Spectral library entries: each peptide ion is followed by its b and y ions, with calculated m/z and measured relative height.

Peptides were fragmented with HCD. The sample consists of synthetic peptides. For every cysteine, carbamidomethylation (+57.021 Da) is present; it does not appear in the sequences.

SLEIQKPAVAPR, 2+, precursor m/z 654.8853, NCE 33
175.1190 3 y1
201.1234 33 b2
272.1717 6 y2
305.6872 2 y6(2+)
330.1660 49 b3
343.2088 7 y3
369.7347 3 y7(2+)
433.7640 1 y8(2+)
442.2773 2 y4
443.2500 9 b4
490.3060 7 y9(2+)
513.3143 3 y5
554.8273 11 y10(2+)
571.3086 3 b5
610.3671 100 y6
611.3693 23 y11(2+)
699.4036 1 b6
738.4621 33 y7
796.4564 1 b7
866.5207 39 y8
966.5618 1 b9
979.6047 14 y9
1037.5990 1 b10
1108.6473 10 y10

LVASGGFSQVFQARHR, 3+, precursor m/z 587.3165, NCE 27
175.1190 1 y1
213.1598 14 b2
284.1969 2 b3
312.1779 1 y2
371.2289 1 b4
407.7252 1 y6(2+)
485.2718 1 b6
521.2887 1 y8(2+)
564.8047 2 y9(2+)
638.3389 2 y10(2+)
666.8496 4 y11(2+)
695.3604 12 y12(2+)
738.8763 23 y13(2+)
774.3950 100 y14(2+)
823.9291 6 y15(2+)
913.5115 1 y7

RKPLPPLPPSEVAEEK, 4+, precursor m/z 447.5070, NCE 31
147.1128 14 y1
238.6212 2 y4(2+)
248.1737 2 b4(2+)
268.1814 1 b7(3+)
276.1554 17 y2
285.2033 2 b2
288.1554 3 y5(2+)
296.7001 17 b5(2+)
345.2265 20 b6(2+)
401.7685 100 b7(2+)
405.1980 8 y3
444.7191 2 y8(2+)
450.2949 19 b8(2+)
476.2351 39 y4
493.2455 8 y9(2+)
495.3402 12 b4
542.3373 6 b10(2+)
549.7875 1 y10(2+)
575.3035 20 y5
592.3929 4 b5
606.8586 13 b11(2+)
656.3928 2 b12(2+)
704.3461 11 y6
791.3781 9 y7
802.5298 24 b7
888.4309 10 y8
985.4836 1 y9

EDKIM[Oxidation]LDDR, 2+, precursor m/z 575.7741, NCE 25
175.1190 24 y1
245.0768 1 b2
290.1459 100 y2
373.1718 11 b3
389.6918 3 y6(2+)
405.1729 13 y3
453.7393 70 y7(2+)
486.2558 22 b4
511.2528 47 y8(2+)
518.2569 24 y4
633.2913 7 b5
665.2923 63 y5
746.3753 4 b6
778.3763 50 y6
861.4022 37 b7
906.4713 4 y7
976.4292 9 b8